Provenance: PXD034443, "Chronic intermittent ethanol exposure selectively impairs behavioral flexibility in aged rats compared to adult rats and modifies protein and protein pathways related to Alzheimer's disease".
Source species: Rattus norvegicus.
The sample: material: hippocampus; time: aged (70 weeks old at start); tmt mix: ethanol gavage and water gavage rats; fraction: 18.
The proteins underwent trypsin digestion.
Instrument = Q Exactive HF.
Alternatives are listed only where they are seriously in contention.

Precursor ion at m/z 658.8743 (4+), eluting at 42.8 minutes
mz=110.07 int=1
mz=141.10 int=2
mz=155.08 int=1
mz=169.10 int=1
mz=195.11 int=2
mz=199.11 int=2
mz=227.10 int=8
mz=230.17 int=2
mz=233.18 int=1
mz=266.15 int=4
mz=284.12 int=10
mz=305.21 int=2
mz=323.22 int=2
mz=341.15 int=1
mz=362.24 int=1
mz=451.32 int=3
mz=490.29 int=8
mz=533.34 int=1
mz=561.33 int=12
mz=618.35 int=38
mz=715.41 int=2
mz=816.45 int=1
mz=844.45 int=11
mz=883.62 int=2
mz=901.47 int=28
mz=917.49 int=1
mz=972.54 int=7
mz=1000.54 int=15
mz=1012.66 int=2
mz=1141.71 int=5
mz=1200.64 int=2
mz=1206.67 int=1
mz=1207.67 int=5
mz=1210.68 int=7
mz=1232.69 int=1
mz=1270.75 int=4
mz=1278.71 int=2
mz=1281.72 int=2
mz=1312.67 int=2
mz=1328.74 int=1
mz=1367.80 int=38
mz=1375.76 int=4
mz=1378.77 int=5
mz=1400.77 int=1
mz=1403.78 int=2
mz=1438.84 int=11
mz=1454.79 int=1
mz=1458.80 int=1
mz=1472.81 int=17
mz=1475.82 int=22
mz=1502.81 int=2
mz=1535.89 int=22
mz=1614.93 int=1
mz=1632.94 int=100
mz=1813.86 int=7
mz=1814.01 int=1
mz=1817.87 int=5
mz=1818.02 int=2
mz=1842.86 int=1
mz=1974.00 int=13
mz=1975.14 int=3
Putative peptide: [+304.2071]-GQAGPEGVPPAPEEEK[+304.2071]K[+304.2071]
Probability correct: 99%
Mods: a TMTpro tag on the N-terminus, a TMTpro tag on K16 and a TMTpro tag on K17 | Elemental formula: C98[13C]21H193N23[15N]6O36 | Monoisotopic mass: 2631.4690 Da | Intensity explained: 75% | Bonds covered: 16 of 16 | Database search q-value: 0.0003 | Protein: Hypoxia up-regulated protein 1 (Hyou1, Q63617) | Taxon: Rattus norvegicus | Neutral mass: 2631.468 Da
Labelled peaks: 141.10 (internal-PA-CO), 155.08 (internal-GP), 169.10 (internal-PA), 195.11 (internal-PP), 199.11 (internal-PE-CO), 227.10 (internal-PE), 266.15 (internal-PPA), 284.12 (internal-GPE), 305.21 (intact tag), 341.15 (internal-GPEG), 362.24 (b1), 451.32 (y1), 490.29 (b2), 533.34 (a3), 561.33 (b3), 618.35 (b4), 715.41 (b5), 816.45 (a6), 844.45 (b6), 883.62 (y2), 901.47 (b7), 917.49 (internal-PEEEK[+304.2071]), 972.54 (a8), 1000.54 (b8), 1012.66 (y3), 1141.71 (y4), 1270.75 (y5), 1367.80 (y6), 1438.84 (y7), 1535.89 (y8), 1614.93 (y9-H2O), 1632.94 (y9)